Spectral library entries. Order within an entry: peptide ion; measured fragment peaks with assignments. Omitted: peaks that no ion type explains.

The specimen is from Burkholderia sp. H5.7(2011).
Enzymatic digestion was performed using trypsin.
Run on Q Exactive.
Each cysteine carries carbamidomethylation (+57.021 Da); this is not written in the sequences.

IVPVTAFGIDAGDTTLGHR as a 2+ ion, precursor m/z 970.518
169.133(345) "int. VP-CO"; 175.119(135) "y1"; 185.164(315) "a2"; 197.129(432) "int. VP"; 213.159(137) "b2"; 280.166(249) "int. PVT-H2O"
298.175(499) "int. PVT"; 369.211(548) "int. PVTA"; 482.289(98) "y4"; 516.280(294) "int. PVTAF"; 573.301(137) "int. PVTAFG"; 684.375(328) "y6"
766.372(145) "y15^2"; 855.427(112) "y17-H2O^2"; 856.427(412) "y8"; 864.440(855) "y17^2"; 927.461(472) "y9"; 1042.487(796) "y10"
1155.562(233) "y11"; 1212.601(999) "y12"; 1359.665(725) "y13"; 1430.682(373) "y14"; 1531.724(400) "y15"
P(correct): 99%

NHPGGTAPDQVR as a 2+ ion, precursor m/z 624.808
110.072(69) "immonium H"; 175.119(37) "y1"; 224.114(112) "a2"; 235.083(453) "b2-NH3"; 252.109(779) "b2"; 349.163(14) "b3"
402.246(95) "y3"; 490.252(29) "y10-H2O^2"; 499.257(132) "y10^2"; 558.785(32) "y11-H2O^2"; 567.789(25) "y11^2"; 614.325(73) "y5"
615.797(16) "precursor-H2O^2"; 616.296(76) "precursor-NH3^2"; 685.362(44) "y6"; 786.409(18) "y7"; 843.431(46) "y8"; 847.370(13) "b9"
900.454(121) "y9"; 979.489(21) "y10-H2O"; 997.507(999) "y10"
P(correct): 99%

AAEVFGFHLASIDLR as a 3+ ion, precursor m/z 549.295
115.086(452) "a2"; 120.081(343) "immonium F"; 143.081(497) "b2"; 173.091(30) "int. AE-CO"; 175.119(159) "y1"; 183.112(102) "int. SI-H2O"
201.087(107) "int. AE"; 201.123(138) "int. SI"; 251.150(35) "int. HL"; 271.175(51) "y2-NH3"; 272.123(251) "b3"; 288.202(999) "y2"
342.157(102) "int. GFH"; 403.231(44) "y3"; 455.239(39) "int. GFHL"; 462.764(134) "y8^2"; 489.225(50) "int. FGFH"; 564.808(55) "y10^2"
603.339(144) "y5"; 638.344(230) "y11^2"; 674.381(379) "y6"; 687.872(45) "y12^2"; 743.898(47) "y13-NH3^2"; 787.470(314) "y7"
924.527(182) "y8"; 1128.611(43) "y10"
P(correct): 99%

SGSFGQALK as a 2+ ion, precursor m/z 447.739
84.045(229) "immonium Q-NH3"; 84.081(658) "immonium K-NH3"; 86.097(999) "immonium L/I"; 101.071(308) "immonium Q"; 117.066(470) "a2"; 120.081(656) "immonium F"
129.102(915) "y1-H2O"; 130.087(348) "y1-NH3"; 145.061(681) "b2"; 147.113(592) "y1"; 204.097(61) "a3"; 214.082(67) "b3-H2O"
232.093(131) "b3"; 257.124(130) "int. GQA"; 260.197(128) "y2"; 331.235(116) "y3"; 366.707(80) "y7-H2O^2"; 395.217(293) "y8-H2O^2"
516.313(929) "y5"; 663.380(565) "y6"; 750.414(364) "y7"
P(correct): 99%